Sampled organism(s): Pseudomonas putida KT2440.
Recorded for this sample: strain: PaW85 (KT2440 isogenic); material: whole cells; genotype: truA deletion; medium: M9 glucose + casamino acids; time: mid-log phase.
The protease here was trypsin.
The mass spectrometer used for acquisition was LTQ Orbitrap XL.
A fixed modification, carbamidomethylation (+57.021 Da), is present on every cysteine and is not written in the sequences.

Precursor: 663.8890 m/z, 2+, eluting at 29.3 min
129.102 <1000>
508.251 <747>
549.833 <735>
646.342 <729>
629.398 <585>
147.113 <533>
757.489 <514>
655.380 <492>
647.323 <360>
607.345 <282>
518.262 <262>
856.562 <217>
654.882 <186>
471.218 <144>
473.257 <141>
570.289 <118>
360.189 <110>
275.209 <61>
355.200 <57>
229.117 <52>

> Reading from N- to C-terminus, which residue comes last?
K, that is, lysine.

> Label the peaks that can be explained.
147.113 y(1) +K, 275.209 y(2) +K, 629.398 y(6), 757.489 y(7) +K, 856.562 y(8) +V, 549.833 y(10)^2 +NQ, 607.345 y(11)^2 +D, 229.117 b(2) +ID, 471.218 b(4) +NQ, 570.289 b(5) +V, 129.102 y(1)-18, 654.882 p-18^2, 655.380 p-17^2

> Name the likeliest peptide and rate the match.
* IDNQVKPVASKK	99%